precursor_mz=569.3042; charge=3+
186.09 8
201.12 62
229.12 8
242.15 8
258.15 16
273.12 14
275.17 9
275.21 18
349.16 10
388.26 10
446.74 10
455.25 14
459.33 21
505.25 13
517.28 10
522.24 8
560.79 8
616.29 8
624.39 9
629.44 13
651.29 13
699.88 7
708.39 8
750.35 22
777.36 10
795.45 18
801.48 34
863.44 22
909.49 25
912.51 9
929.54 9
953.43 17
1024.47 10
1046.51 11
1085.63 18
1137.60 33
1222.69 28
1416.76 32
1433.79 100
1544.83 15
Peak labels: 275.21 y2 | 459.33 y4 | 629.44 y6 | 801.48 y8 | 929.54 y9 | 1085.63 y11 | 1222.69 y12 | 1433.79 y14 | 273.12 b3 | 777.36 b8 | 912.51 y9-17 | 1416.76 y14-17 | 708.39 y14-18^2 | 1544.83 y15-17 | 186.09 int GQ | 242.15 int GIA | 349.16 int PNH | 505.25 int PNHGV
Best candidate: SGQPNHGVQGDGIALKK (prob. 99%)
PTMs: none | Theoretical neutral mass: 1704.8907 Da | Bond coverage: 8 of 16 | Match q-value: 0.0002 | Source protein: Nucleoporin NUP159 (NUP159, P40477) | Taxon: Saccharomyces cerevisiae | Order not fixed by the main ion series: S1-Q3, P4-N5, G7-V8, G10-D11, G12-I13, A14-L15

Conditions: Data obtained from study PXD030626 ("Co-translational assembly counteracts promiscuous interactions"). The sample comes from Saccharomyces cerevisiae. Strep-Tactin affinity pull-down eluates reduced (TCEP), alkylated (IAA), S-trap tryptic digestion, OASIS desalting; nano-LC C18 (50 cm) 90 min gradient, data-dependent HCD on Orbitrap Fusion Lumos. Recorded for this sample: material: affinity pull-down eluate. Digest: trypsin. Measurements were performed with Orbitrap Fusion Lumos as the instrument. The peak lists were processed by MaxQuant, which moves fragments of known charge to their 1+ m/z.